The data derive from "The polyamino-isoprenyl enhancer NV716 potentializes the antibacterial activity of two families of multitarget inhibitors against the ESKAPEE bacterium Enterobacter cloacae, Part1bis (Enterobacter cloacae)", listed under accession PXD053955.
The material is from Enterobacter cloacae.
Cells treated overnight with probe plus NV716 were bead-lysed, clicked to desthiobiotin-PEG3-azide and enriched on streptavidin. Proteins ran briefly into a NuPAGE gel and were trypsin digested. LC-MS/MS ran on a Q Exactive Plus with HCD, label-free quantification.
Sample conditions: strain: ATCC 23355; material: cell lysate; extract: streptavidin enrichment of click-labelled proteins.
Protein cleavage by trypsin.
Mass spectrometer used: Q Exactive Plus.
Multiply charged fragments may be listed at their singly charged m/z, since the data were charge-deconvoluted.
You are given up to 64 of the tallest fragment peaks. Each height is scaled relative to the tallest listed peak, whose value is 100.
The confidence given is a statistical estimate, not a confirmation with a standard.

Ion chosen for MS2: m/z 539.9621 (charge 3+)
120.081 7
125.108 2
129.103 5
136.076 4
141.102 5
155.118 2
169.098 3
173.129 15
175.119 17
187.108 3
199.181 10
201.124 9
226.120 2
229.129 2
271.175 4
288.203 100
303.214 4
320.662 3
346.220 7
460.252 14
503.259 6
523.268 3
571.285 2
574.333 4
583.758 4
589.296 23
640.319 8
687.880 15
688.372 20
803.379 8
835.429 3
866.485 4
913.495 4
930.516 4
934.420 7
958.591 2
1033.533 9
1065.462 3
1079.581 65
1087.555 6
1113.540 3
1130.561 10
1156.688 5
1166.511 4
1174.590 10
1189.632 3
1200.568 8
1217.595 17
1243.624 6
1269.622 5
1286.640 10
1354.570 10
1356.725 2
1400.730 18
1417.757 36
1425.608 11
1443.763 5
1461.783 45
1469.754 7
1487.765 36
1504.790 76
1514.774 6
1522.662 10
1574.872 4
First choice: (carb)-LSGKRPTFVEGDIR (prob. 40%); LSGK(carb)RPTFVEGDIR (prob. 15%); other (prob. 45%)
Neutral mass: 1616.864 Da
Peak annotations (best match):
120.081: imm. F
129.103: a1
175.119: y1
226.120: b2-H2O
271.175: y2-NH3
288.203: y2
460.252: y4
571.285: y5-H2O
589.296: y5
687.880: y12(2+)
835.429: y7
913.495: b8-NH3
930.516: b8
1033.533: y9
1189.632: y10
1443.763: b13
1461.783: y13